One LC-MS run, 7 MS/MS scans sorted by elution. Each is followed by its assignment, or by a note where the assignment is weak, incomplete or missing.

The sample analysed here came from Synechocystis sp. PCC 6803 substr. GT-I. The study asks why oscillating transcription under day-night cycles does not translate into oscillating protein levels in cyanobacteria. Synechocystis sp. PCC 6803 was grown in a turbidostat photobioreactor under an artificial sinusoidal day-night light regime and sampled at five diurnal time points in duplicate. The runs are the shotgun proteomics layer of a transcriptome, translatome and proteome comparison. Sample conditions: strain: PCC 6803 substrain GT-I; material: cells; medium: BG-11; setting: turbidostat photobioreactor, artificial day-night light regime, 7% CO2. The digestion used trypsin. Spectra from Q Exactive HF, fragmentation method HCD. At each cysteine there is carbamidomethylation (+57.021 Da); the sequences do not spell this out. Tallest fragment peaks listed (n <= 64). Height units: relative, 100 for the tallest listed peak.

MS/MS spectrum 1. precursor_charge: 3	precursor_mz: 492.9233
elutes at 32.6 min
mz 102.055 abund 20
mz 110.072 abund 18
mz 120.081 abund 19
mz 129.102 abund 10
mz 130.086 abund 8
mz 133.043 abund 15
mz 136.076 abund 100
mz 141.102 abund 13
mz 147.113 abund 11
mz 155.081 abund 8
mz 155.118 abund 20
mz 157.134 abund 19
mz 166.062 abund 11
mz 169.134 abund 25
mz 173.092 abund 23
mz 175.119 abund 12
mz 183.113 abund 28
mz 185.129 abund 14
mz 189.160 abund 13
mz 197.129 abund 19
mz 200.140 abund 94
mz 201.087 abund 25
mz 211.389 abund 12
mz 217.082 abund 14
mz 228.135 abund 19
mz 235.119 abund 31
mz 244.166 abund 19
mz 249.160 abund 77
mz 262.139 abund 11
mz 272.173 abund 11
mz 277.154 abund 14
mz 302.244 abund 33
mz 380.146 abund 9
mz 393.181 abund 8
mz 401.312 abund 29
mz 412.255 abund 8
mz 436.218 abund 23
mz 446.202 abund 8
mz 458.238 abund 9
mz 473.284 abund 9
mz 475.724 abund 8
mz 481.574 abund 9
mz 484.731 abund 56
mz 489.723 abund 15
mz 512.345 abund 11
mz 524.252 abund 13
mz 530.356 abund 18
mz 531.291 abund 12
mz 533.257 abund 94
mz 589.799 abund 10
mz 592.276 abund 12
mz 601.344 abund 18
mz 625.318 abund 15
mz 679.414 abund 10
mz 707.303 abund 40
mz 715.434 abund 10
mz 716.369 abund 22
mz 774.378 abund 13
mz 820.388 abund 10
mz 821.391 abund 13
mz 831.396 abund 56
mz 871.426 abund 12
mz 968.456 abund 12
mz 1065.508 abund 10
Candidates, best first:
1. NLALPHN[Deamidated]DQGQLR, near certain
Modifications: deamidation on N7; Elemental formula: C62H101N21O21; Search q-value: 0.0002; Measured neutral mass: 1475.748 Da
Labelled peaks:
mz 102.055 abund 20 unassigned
mz 110.072 abund 18 H immonium
mz 120.081 abund 19 unassigned
mz 129.102 abund 10 unassigned
mz 130.086 abund 8 unassigned
mz 133.043 abund 15 unassigned
mz 136.076 abund 100 unassigned
mz 141.102 abund 13 unassigned
mz 147.113 abund 11 unassigned
mz 155.081 abund 8 unassigned
mz 155.118 abund 20 unassigned
mz 157.134 abund 19 unassigned
mz 166.062 abund 11 unassigned
mz 169.134 abund 25 unassigned
mz 173.092 abund 23 unassigned
mz 175.119 abund 12 y1
mz 183.113 abund 28 unassigned
mz 185.129 abund 14 unassigned
mz 189.160 abund 13 unassigned
mz 197.129 abund 19 unassigned
mz 200.140 abund 94 a2
mz 201.087 abund 25 unassigned
mz 211.389 abund 12 unassigned
mz 217.082 abund 14 unassigned
mz 228.135 abund 19 b2
mz 235.119 abund 31 unassigned
mz 244.166 abund 19 unassigned
mz 249.160 abund 77 unassigned
mz 262.139 abund 11 unassigned
mz 272.173 abund 11 unassigned
mz 277.154 abund 14 unassigned
mz 302.244 abund 33 unassigned
mz 380.146 abund 9 unassigned
mz 393.181 abund 8 unassigned
mz 401.312 abund 29 unassigned
mz 412.255 abund 8 b4
mz 436.218 abund 23 unassigned
mz 446.202 abund 8 unassigned
mz 458.238 abund 9 unassigned
mz 473.284 abund 9 y4
mz 475.724 abund 8 y8-18^2+
mz 481.574 abund 9 unassigned
mz 484.731 abund 56 y8^2+
mz 489.723 abund 15 unassigned
mz 512.345 abund 11 unassigned
mz 524.252 abund 13 y9-18^2+
mz 530.356 abund 18 unassigned
mz 531.291 abund 12 unassigned
mz 533.257 abund 94 y9^2+
mz 589.799 abund 10 y10^2+
mz 592.276 abund 12 unassigned
mz 601.344 abund 18 y5
mz 625.318 abund 15 y11^2+
mz 679.414 abund 10 unassigned
mz 707.303 abund 40 unassigned
mz 715.434 abund 10 unassigned
mz 716.369 abund 22 y6
mz 774.378 abund 13 unassigned
mz 820.388 abund 10 unassigned
mz 821.391 abund 13 unassigned
mz 831.396 abund 56 y7
mz 871.426 abund 12 unassigned
mz 968.456 abund 12 y8
mz 1065.508 abund 10 y9

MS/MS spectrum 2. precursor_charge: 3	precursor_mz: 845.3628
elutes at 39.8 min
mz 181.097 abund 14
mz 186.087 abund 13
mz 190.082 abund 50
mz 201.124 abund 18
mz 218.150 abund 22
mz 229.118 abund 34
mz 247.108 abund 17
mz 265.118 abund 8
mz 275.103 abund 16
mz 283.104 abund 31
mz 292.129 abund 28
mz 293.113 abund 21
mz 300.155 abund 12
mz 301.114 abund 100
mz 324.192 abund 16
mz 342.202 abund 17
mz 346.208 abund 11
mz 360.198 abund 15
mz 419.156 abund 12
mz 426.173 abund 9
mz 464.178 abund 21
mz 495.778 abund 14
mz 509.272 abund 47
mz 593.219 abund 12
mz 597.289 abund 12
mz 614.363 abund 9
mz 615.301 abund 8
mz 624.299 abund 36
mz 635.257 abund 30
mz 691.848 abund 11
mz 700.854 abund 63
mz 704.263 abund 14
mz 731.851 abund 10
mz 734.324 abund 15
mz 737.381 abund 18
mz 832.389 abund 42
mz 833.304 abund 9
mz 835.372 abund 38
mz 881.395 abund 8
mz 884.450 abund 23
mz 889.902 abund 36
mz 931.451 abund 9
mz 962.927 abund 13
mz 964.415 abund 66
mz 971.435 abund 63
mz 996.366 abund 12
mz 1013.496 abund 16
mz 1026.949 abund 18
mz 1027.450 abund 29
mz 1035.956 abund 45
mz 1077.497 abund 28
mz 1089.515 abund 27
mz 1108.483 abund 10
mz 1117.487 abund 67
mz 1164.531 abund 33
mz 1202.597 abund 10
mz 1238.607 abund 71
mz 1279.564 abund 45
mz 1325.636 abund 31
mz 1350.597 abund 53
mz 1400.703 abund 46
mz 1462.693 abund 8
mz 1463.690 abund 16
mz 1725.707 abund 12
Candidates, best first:
1. N[Deamidated]GQYEYDGGSHSPQEFIDYQAK, very likely
Modifications: deamidation on N1; Elemental formula: C111H152N28O41; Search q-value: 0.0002; Measured neutral mass: 2533.067 Da
Labelled peaks:
mz 181.097 abund 14 unassigned
mz 186.087 abund 13 internal-GQ
mz 190.082 abund 50 unassigned
mz 201.124 abund 18 y2-17
mz 218.150 abund 22 y2
mz 229.118 abund 34 internal-ID
mz 247.108 abund 17 unassigned
mz 265.118 abund 8 internal-YE-28
mz 275.103 abund 16 internal-YE-18
mz 283.104 abund 31 b3-18
mz 292.129 abund 28 internal-QY
mz 293.113 abund 21 internal-YE
mz 300.155 abund 12 unassigned
mz 301.114 abund 100 b3
mz 324.192 abund 16 unassigned
mz 342.202 abund 17 unassigned
mz 346.208 abund 11 y3
mz 360.198 abund 15 unassigned
mz 419.156 abund 12 unassigned
mz 426.173 abund 9 unassigned
mz 464.178 abund 21 b4
mz 495.778 abund 14 unassigned
mz 509.272 abund 47 y4
mz 593.219 abund 12 b5
mz 597.289 abund 12 unassigned
mz 614.363 abund 9 unassigned
mz 615.301 abund 8 unassigned
mz 624.299 abund 36 y5
mz 635.257 abund 30 unassigned
mz 691.848 abund 11 unassigned
mz 700.854 abund 63 unassigned
mz 704.263 abund 14 unassigned
mz 731.851 abund 10 y12^2+
mz 734.324 abund 15 unassigned
mz 737.381 abund 18 y6
mz 832.389 abund 42 y15^2+
mz 833.304 abund 9 unassigned
mz 835.372 abund 38 unassigned
mz 881.395 abund 8 y16-17^2+
mz 884.450 abund 23 y7
mz 889.902 abund 36 y16^2+
mz 931.451 abund 9 unassigned
mz 962.927 abund 13 y17-17^2+
mz 964.415 abund 66 unassigned
mz 971.435 abund 63 y17^2+
mz 996.366 abund 12 unassigned
mz 1013.496 abund 16 y8
mz 1026.949 abund 18 y18-18^2+
mz 1027.450 abund 29 y18-17^2+
mz 1035.956 abund 45 y18^2+
mz 1077.497 abund 28 unassigned
mz 1089.515 abund 27 unassigned
mz 1108.483 abund 10 y19-18^2+
mz 1117.487 abund 67 y19^2+
mz 1164.531 abund 33 unassigned
mz 1202.597 abund 10 unassigned
mz 1238.607 abund 71 y10
mz 1279.564 abund 45 unassigned
mz 1325.636 abund 31 y11
mz 1350.597 abund 53 unassigned
mz 1400.703 abund 46 unassigned
mz 1462.693 abund 8 y12
mz 1463.690 abund 16 unassigned
mz 1725.707 abund 12 unassigned

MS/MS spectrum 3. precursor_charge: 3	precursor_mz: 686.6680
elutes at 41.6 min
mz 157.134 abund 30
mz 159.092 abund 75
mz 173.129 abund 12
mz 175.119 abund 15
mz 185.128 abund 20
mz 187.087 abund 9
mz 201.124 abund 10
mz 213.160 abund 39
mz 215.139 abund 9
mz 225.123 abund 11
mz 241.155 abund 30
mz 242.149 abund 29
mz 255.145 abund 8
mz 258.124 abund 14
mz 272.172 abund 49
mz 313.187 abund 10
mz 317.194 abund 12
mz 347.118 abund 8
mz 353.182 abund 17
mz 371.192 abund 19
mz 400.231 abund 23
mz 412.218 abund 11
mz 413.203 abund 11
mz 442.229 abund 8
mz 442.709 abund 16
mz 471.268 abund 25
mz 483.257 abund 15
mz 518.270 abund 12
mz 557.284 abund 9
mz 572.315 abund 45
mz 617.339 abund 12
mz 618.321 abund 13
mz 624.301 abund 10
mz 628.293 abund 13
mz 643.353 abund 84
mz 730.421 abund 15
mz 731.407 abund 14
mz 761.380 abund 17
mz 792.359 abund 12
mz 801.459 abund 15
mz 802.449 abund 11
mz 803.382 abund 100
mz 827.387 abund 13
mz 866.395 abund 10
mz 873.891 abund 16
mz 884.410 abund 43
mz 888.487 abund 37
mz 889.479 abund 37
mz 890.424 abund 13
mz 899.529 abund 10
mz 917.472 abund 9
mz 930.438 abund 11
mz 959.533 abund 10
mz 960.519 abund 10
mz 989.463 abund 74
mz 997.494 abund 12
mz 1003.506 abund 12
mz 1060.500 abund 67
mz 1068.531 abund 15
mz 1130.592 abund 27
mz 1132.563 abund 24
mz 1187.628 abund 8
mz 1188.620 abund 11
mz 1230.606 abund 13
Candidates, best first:
1. LQAEADAQGIAWCATAQPR picked at isotope +1, near certain
Modifications: only the fixed ones; Elemental formula: C87H137N27O29S; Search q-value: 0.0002; Measured neutral mass: 2056.982 Da (M+1 peak)
Labelled peaks:
mz 157.134 abund 30 internal-IA-28
mz 159.092 abund 75 W immonium
mz 173.129 abund 12 unassigned
mz 175.119 abund 15 y1
mz 185.128 abund 20 internal-IA
mz 187.087 abund 9 unassigned
mz 201.124 abund 10 unassigned
mz 213.160 abund 39 unassigned
mz 215.139 abund 9 unassigned
mz 225.123 abund 11 b2-17
mz 241.155 abund 30 unassigned
mz 242.149 abund 29 b2
mz 255.145 abund 8 y2-17
mz 258.124 abund 14 internal-AW
mz 272.172 abund 49 y2
mz 313.187 abund 10 b3
mz 317.194 abund 12 unassigned
mz 347.118 abund 8 internal-WC
mz 353.182 abund 17 unassigned
mz 371.192 abund 19 unassigned
mz 400.231 abund 23 y3
mz 412.218 abund 11 unassigned
mz 413.203 abund 11 unassigned
mz 442.229 abund 8 b4
mz 442.709 abund 16 unassigned
mz 471.268 abund 25 y4
mz 483.257 abund 15 unassigned
mz 518.270 abund 12 unassigned
mz 557.284 abund 9 unassigned
mz 572.315 abund 45 y5
mz 617.339 abund 12 unassigned
mz 618.321 abund 13 unassigned
mz 624.301 abund 10 unassigned
mz 628.293 abund 13 b6
mz 643.353 abund 84 y6
mz 730.421 abund 15 unassigned
mz 731.407 abund 14 unassigned
mz 761.380 abund 17 unassigned
mz 792.359 abund 12 unassigned
mz 801.459 abund 15 unassigned
mz 802.449 abund 11 unassigned
mz 803.382 abund 100 y7
mz 827.387 abund 13 b8
mz 866.395 abund 10 b9-18
mz 873.891 abund 16 unassigned
mz 884.410 abund 43 b9
mz 888.487 abund 37 unassigned
mz 889.479 abund 37 unassigned
mz 890.424 abund 13 unassigned
mz 899.529 abund 10 unassigned
mz 917.472 abund 9 unassigned
mz 930.438 abund 11 unassigned
mz 959.533 abund 10 unassigned
mz 960.519 abund 10 unassigned
mz 989.463 abund 74 y8
mz 997.494 abund 12 b10
mz 1003.506 abund 12 unassigned
mz 1060.500 abund 67 y9
mz 1068.531 abund 15 b11
mz 1130.592 abund 27 unassigned
mz 1132.563 abund 24 unassigned
mz 1187.628 abund 8 unassigned
mz 1188.620 abund 11 unassigned
mz 1230.606 abund 13 y11

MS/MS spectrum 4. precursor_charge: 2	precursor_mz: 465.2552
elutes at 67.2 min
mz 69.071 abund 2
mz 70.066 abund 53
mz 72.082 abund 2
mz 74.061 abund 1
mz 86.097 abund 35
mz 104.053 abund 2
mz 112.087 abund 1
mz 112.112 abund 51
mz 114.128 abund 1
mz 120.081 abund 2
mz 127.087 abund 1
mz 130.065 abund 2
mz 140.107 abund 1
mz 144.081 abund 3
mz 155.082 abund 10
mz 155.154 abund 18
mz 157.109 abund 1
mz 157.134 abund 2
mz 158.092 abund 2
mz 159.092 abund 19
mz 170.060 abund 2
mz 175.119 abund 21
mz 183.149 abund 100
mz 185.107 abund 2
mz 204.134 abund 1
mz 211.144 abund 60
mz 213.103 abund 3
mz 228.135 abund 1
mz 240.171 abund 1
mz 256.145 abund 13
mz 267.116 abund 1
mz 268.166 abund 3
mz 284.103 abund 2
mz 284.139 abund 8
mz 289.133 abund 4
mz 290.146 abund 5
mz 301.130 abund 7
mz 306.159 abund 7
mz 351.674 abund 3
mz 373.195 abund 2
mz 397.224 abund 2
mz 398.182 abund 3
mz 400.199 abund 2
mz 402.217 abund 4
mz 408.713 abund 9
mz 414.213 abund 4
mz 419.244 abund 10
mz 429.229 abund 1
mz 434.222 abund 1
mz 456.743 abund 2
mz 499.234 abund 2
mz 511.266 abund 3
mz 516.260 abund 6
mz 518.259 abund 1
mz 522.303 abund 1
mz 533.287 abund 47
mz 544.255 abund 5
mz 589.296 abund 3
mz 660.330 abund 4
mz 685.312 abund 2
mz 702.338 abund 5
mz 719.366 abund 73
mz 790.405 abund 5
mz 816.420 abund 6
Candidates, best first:
1. [Delta:H(2)C(2)]-IAWNLMR, very likely
Modifications: an acetaldehyde adduct on the N-terminus; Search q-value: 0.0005; Measured neutral mass: 928.496 Da
Labelled peaks:
mz 69.071 abund 2 unassigned
mz 70.066 abund 53 unassigned
mz 72.082 abund 2 unassigned
mz 74.061 abund 1 unassigned
mz 86.097 abund 35 L/I immonium
mz 104.053 abund 2 M immonium
mz 112.087 abund 1 R-17 immonium
mz 112.112 abund 51 a1
mz 114.128 abund 1 unassigned
mz 120.081 abund 2 unassigned
mz 127.087 abund 1 unassigned
mz 130.065 abund 2 unassigned
mz 140.107 abund 1 b1
mz 144.081 abund 3 unassigned
mz 155.082 abund 10 unassigned
mz 155.154 abund 18 unassigned
mz 157.109 abund 1 y1-18
mz 157.134 abund 2 unassigned
mz 158.092 abund 2 y1-17
mz 159.092 abund 19 W immonium
mz 170.060 abund 2 unassigned
mz 175.119 abund 21 y1
mz 183.149 abund 100 a2
mz 185.107 abund 2 unassigned
mz 204.134 abund 1 unassigned
mz 211.144 abund 60 b2
mz 213.103 abund 3 unassigned
mz 228.135 abund 1 internal-NL
mz 240.171 abund 1 unassigned
mz 256.145 abund 13 unassigned
mz 267.116 abund 1 unassigned
mz 268.166 abund 3 unassigned
mz 284.103 abund 2 unassigned
mz 284.139 abund 8 unassigned
mz 289.133 abund 4 y2-17
mz 290.146 abund 5 unassigned
mz 301.130 abund 7 internal-WN
mz 306.159 abund 7 y2
mz 351.674 abund 3 y5-17^2+
mz 373.195 abund 2 unassigned
mz 397.224 abund 2 b3
mz 398.182 abund 3 unassigned
mz 400.199 abund 2 unassigned
mz 402.217 abund 4 y3-17
mz 408.713 abund 9 unassigned
mz 414.213 abund 4 internal-WNL
mz 419.244 abund 10 y3
mz 429.229 abund 1 unassigned
mz 434.222 abund 1 unassigned
mz 456.743 abund 2 p-17^2+
mz 499.234 abund 2 unassigned
mz 511.266 abund 3 b4
mz 516.260 abund 6 y4-17
mz 518.259 abund 1 unassigned
mz 522.303 abund 1 unassigned
mz 533.287 abund 47 y4
mz 544.255 abund 5 unassigned
mz 589.296 abund 3 unassigned
mz 660.330 abund 4 unassigned
mz 685.312 abund 2 unassigned
mz 702.338 abund 5 y5-17
mz 719.366 abund 73 y5
mz 790.405 abund 5 y6
mz 816.420 abund 6 unassigned

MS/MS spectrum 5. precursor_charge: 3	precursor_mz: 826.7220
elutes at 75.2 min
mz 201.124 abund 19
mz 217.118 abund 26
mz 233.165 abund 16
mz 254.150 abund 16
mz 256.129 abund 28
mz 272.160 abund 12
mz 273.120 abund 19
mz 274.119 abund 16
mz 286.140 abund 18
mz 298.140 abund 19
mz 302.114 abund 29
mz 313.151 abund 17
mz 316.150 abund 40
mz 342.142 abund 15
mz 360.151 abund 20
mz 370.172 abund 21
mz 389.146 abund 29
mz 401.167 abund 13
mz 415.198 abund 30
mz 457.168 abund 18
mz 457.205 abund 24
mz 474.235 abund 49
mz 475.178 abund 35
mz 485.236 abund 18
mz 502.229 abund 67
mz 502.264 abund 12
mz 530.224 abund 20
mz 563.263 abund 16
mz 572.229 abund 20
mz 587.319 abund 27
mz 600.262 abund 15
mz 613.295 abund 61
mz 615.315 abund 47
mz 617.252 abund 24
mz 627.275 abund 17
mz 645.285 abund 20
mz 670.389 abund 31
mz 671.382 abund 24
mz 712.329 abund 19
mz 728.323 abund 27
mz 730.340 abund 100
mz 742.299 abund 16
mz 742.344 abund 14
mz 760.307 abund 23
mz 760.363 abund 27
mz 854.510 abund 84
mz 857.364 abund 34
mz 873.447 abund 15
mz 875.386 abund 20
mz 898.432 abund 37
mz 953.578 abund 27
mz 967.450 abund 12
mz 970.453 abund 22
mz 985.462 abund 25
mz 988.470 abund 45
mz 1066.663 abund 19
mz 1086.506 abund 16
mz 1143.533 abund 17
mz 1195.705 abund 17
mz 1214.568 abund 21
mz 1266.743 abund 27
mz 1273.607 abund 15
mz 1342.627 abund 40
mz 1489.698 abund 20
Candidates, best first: no peptide assigned
Measured neutral mass: 2477.144 Da

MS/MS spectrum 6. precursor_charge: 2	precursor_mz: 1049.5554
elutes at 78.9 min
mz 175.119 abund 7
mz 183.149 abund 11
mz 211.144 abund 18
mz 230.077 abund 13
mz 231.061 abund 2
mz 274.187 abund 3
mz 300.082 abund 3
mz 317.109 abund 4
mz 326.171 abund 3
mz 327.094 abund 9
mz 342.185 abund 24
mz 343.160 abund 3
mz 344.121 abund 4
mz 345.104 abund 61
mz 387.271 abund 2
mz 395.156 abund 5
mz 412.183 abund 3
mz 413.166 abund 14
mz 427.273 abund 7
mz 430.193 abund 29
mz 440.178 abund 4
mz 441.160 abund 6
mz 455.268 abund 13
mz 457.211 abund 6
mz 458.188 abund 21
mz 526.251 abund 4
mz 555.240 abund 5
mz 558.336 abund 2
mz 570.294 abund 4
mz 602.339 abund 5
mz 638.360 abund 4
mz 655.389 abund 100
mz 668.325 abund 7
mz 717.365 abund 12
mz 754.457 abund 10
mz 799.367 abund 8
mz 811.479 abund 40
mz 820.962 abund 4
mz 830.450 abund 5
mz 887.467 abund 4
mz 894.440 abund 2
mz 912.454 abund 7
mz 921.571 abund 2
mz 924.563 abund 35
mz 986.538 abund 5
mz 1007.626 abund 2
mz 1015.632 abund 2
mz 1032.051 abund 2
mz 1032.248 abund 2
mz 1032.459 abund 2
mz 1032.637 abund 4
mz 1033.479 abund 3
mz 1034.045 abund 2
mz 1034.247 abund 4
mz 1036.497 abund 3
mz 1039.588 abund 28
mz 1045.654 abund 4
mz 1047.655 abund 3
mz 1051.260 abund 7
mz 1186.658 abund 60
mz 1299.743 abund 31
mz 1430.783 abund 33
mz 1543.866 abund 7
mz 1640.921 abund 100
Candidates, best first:
1. DNN[Deamidated]IPIMIFDLGVPGNIVR, toss-up
2. DN[Deamidated]NIPIMIFDLGVPGNIVR, toss-up
Measured neutral mass: 2097.096 Da
Labelled peaks under the best match:
mz 175.119 abund 7 y1
mz 183.149 abund 11 internal-IP-28
mz 211.144 abund 18 internal-IP
mz 230.077 abund 13 b2
mz 231.061 abund 2 unassigned
mz 274.187 abund 3 y2
mz 300.082 abund 3 unassigned
mz 317.109 abund 4 a3
mz 326.171 abund 3 internal-N[Deamidated]IP
mz 327.094 abund 9 b3-18
mz 342.185 abund 24 internal-PIM
mz 343.160 abund 3 internal-NN[Deamidated]I
mz 344.121 abund 4 unassigned
mz 345.104 abund 61 b3
mz 387.271 abund 2 y3
mz 395.156 abund 5 unassigned
mz 412.183 abund 3 unassigned
mz 413.166 abund 14 unassigned
mz 427.273 abund 7 unassigned
mz 430.193 abund 29 a4
mz 440.178 abund 4 b4-18
mz 441.160 abund 6 b4-17
mz 455.268 abund 13 internal-IPIM
mz 457.211 abund 6 unassigned
mz 458.188 abund 21 b4
mz 526.251 abund 4 unassigned
mz 555.240 abund 5 b5
mz 558.336 abund 2 y5
mz 570.294 abund 4 unassigned
mz 602.339 abund 5 internal-PIMIF
mz 638.360 abund 4 y6-17
mz 655.389 abund 100 y6
mz 668.325 abund 7 b6
mz 717.365 abund 12 internal-PIMIFD
mz 754.457 abund 10 y7
mz 799.367 abund 8 b7
mz 811.479 abund 40 y8
mz 820.962 abund 4 y15^2+
mz 830.450 abund 5 unassigned
mz 887.467 abund 4 unassigned
mz 894.440 abund 2 b8-18
mz 912.454 abund 7 b8
mz 921.571 abund 2 unassigned
mz 924.563 abund 35 y9
mz 986.538 abund 5 unassigned
mz 1007.626 abund 2 unassigned
mz 1015.632 abund 2 unassigned
mz 1032.051 abund 2 unassigned
mz 1032.248 abund 2 unassigned
mz 1032.459 abund 2 unassigned
mz 1032.637 abund 4 unassigned
mz 1033.479 abund 3 unassigned
mz 1034.045 abund 2 unassigned
mz 1034.247 abund 4 unassigned
mz 1036.497 abund 3 unassigned
mz 1039.588 abund 28 y10
mz 1045.654 abund 4 unassigned
mz 1047.655 abund 3 unassigned
mz 1051.260 abund 7 unassigned
mz 1186.658 abund 60 y11
mz 1299.743 abund 31 y12
mz 1430.783 abund 33 y13
mz 1543.866 abund 7 y14
mz 1640.921 abund 100 y15

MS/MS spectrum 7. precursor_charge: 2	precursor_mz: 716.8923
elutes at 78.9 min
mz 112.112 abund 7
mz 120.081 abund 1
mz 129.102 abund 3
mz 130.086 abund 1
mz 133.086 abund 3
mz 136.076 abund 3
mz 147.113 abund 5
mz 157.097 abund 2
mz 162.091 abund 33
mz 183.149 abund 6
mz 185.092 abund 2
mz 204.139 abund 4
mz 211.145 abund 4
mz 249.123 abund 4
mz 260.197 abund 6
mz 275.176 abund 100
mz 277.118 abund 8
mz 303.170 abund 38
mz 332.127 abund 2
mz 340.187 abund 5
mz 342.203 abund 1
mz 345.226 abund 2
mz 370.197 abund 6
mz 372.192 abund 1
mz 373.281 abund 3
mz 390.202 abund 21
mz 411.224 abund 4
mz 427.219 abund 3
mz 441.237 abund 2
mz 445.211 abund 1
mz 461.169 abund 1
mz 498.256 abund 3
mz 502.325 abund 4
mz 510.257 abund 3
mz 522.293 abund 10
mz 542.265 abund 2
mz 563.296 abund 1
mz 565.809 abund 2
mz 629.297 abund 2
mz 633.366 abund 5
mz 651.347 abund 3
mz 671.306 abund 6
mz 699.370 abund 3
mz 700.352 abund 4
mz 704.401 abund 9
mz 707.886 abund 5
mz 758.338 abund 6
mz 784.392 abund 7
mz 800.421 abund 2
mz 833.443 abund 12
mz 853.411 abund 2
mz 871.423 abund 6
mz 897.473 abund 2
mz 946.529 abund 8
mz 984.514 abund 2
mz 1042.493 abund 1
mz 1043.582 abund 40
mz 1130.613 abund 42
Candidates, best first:
1. [Delta:H(2)C(2)]-LYSPLEAMELLK, likely
Measured neutral mass: 1431.770 Da
Labelled peaks:
mz 112.112 abund 7 a1
mz 120.081 abund 1 unassigned
mz 129.102 abund 3 y1-18
mz 130.086 abund 1 y1-17
mz 133.086 abund 3 unassigned
mz 136.076 abund 3 Y immonium
mz 147.113 abund 5 y1
mz 157.097 abund 2 internal-SP-28
mz 162.091 abund 33 unassigned
mz 183.149 abund 6 internal-PL-28
mz 185.092 abund 2 internal-SP
mz 204.139 abund 4 unassigned
mz 211.145 abund 4 internal-PL
mz 249.123 abund 4 unassigned
mz 260.197 abund 6 y2
mz 275.176 abund 100 a2
mz 277.118 abund 8 unassigned
mz 303.170 abund 38 b2
mz 332.127 abund 2 internal-EAM
mz 340.187 abund 5 internal-PLE
mz 342.203 abund 1 unassigned
mz 345.226 abund 2 unassigned
mz 370.197 abund 6 unassigned
mz 372.192 abund 1 b3-18
mz 373.281 abund 3 y3
mz 390.202 abund 21 b3
mz 411.224 abund 4 internal-PLEA
mz 427.219 abund 3 internal-SPLE
mz 441.237 abund 2 unassigned
mz 445.211 abund 1 internal-LEAM
mz 461.169 abund 1 internal-EAME
mz 498.256 abund 3 unassigned
mz 502.325 abund 4 y4
mz 510.257 abund 3 unassigned
mz 522.293 abund 10 y9^2+
mz 542.265 abund 2 internal-PLEAM
mz 563.296 abund 1 unassigned
mz 565.809 abund 2 y10^2+
mz 629.297 abund 2 unassigned
mz 633.366 abund 5 y5
mz 651.347 abund 3 unassigned
mz 671.306 abund 6 internal-PLEAME
mz 699.370 abund 3 unassigned
mz 700.352 abund 4 unassigned
mz 704.401 abund 9 y6
mz 707.886 abund 5 p-18^2+
mz 758.338 abund 6 unassigned
mz 784.392 abund 7 unassigned
mz 800.421 abund 2 b7
mz 833.443 abund 12 y7
mz 853.411 abund 2 unassigned
mz 871.423 abund 6 unassigned
mz 897.473 abund 2 unassigned
mz 946.529 abund 8 y8
mz 984.514 abund 2 unassigned
mz 1042.493 abund 1 b9-18
mz 1043.582 abund 40 y9
mz 1130.613 abund 42 y10